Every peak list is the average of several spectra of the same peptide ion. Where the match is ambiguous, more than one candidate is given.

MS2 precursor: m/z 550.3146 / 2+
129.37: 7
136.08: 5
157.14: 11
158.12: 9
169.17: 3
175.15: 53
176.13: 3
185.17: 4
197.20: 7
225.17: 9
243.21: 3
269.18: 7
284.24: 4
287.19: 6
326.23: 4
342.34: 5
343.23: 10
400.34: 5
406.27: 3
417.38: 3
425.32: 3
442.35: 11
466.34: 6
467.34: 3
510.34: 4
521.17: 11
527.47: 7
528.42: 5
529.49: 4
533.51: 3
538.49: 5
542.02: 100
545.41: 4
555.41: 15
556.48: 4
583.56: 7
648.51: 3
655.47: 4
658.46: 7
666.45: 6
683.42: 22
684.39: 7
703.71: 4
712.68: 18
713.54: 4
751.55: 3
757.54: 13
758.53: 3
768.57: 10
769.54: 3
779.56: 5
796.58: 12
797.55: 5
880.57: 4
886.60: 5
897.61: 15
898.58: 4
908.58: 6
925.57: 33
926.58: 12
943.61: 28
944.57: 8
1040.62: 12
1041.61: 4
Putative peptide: RGEVIQLER 0.99
Molecular formula: C46H82N16O15
Matched intensity: 53%
Assigned peaks: 175.15 y1, 417.38 y3, 545.41 y4, 658.46 y5, 757.54 y6, 886.60 y7, 943.61 y8, 343.23 b3, 442.35 b4, 555.41 b5, 683.42 b6, 796.58 b7, 925.57 b8, 157.14 y1-H2O, 287.19 y2-NH3, 400.34 y3-NH3, 197.20 b2-NH3, 326.23 b3-NH3, 425.32 b4-NH3, 666.45 b6-NH3, 779.56 b7-NH3, 908.58 b8-NH3, 655.47 a6, 768.57 a7, 897.61 a8, 556.48 b5 isotope, 684.39 b6 isotope, 758.53 y6 isotope, 797.55 b7 isotope, 944.57 y8 isotope

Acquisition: The specimen is from Zea mays. The technique used to fragment the peptides was HCD. Fragment masses are of low resolution, good to about 0.5 m/z.